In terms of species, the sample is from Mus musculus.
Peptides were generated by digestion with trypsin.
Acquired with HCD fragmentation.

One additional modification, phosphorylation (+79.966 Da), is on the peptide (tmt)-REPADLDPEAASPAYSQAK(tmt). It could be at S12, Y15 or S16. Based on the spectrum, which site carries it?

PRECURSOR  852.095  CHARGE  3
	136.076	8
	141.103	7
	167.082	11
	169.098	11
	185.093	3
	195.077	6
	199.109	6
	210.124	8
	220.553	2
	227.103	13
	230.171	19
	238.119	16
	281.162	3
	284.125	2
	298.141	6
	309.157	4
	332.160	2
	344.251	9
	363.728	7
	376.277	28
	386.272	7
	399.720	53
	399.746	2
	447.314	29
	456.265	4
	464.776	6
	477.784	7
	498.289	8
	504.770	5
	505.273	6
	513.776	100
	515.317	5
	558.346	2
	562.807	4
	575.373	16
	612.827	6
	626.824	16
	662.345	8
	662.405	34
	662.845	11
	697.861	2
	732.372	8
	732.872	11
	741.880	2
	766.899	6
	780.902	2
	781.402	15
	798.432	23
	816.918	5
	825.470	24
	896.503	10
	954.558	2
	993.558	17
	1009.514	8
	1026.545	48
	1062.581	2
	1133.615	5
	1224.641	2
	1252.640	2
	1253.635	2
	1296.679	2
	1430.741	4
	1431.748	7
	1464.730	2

With the modification on S12 there is a fit to y5 at 825.470, y6 at 896.503 and y7 at 993.558; with it on Y15 there is not. Checked against y4 at 662.405, y5 at 825.470 and y7 at 993.558: S12 fits, no fit for S16. S12 bears the modification, and the peptide is (tmt)-REPADLDPEAAS(ph)PAYSQAK(tmt).

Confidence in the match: 99%
Fragment ions:
ion	m/z
y1 +K(tmt)	376.277
y2 +A	447.314
y3 +Q	575.373
y4 +S	662.405
y5 +Y	825.470
y6 +A	896.503
y7 +P	993.558
b1 +(tmt)-R	386.272
b2 +E	515.317
b5 +PAD	798.432
b5++	399.720
b6++ +L	456.265
b7 +D	1026.545
b7++	513.776
b9 +PE	1252.640
b9++	626.824
b10++ +A	662.345
b11++ +A	697.861
y3-NH3	558.346
y8-H3PO4	1062.581
y9-H3PO4	1133.615
y12-H3PO4	1430.741
b2-NH3	498.289
b5-NH3	781.402
b7-NH3	1009.514
b7-H2O++	504.770
b12-H3PO4++	732.372
b13-H3PO4++	780.902
a9	1224.641
PA-CO internal	141.103
PA internal	169.098
EP-CO internal	199.109
EP internal	227.103
PAD internal	284.125
EPA internal	298.141
PAY internal	332.160
immonium Y	136.076
tag ion	230.171
b7-H2O++ isotope	505.273
b10++ isotope	662.845
b12-H3PO4++ isotope	732.872
b9 isotope	1253.635
y12-H3PO4 isotope	1431.748